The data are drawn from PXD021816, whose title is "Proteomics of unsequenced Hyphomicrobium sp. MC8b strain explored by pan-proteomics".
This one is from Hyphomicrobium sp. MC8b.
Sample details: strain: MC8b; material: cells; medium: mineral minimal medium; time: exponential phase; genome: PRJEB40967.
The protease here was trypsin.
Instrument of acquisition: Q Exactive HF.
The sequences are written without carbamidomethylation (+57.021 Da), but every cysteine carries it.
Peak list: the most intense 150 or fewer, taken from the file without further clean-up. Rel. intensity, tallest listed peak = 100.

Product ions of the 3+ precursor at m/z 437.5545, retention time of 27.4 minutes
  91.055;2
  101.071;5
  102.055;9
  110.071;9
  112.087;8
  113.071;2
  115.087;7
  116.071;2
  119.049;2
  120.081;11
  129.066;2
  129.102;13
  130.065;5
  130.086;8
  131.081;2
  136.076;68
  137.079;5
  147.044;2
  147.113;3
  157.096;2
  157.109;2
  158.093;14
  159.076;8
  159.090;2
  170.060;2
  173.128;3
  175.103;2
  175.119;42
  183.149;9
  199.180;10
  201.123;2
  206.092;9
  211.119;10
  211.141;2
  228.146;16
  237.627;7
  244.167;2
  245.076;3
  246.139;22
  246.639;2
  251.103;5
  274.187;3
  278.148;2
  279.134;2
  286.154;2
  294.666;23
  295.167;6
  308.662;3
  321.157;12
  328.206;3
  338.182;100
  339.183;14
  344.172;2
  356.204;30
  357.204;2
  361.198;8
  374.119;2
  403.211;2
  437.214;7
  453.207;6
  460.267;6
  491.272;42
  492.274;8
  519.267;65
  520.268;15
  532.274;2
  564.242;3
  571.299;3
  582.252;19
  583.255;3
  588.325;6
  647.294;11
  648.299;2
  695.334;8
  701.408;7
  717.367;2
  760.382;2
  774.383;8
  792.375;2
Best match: ARQYPIEDYR
Est. probability: 0.99
Modifications: none; Molecular formula: C58H87N17O18; Monoisotopic mass: 1309.6415 Da; Error: +0.1 ppm; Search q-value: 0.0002
Matched peaks: y1 at 175.119, y2 at 338.182, y3 at 453.207, y4 at 582.252, y5 at 695.334, b2 at 228.146, b3 at 356.204, b4 at 519.267, b5^2 at 308.662, y1-H2O at 157.109, y1-NH3 at 158.093, y2-NH3 at 321.157, y4-H2O at 564.242, y6-H2O at 774.383, b2-NH3 at 211.119, a3 at 328.206, a4 at 491.272, int ED at 245.076, immonium Q at 101.071, immonium E at 102.055, immonium R-NH3 at 112.087, immonium Y at 136.076, immonium Y iso1 at 137.079, y2 iso1 at 339.183, b3 iso1 at 357.204, a4 iso1 at 492.274, b4 iso1 at 520.268, y4 iso1 at 583.255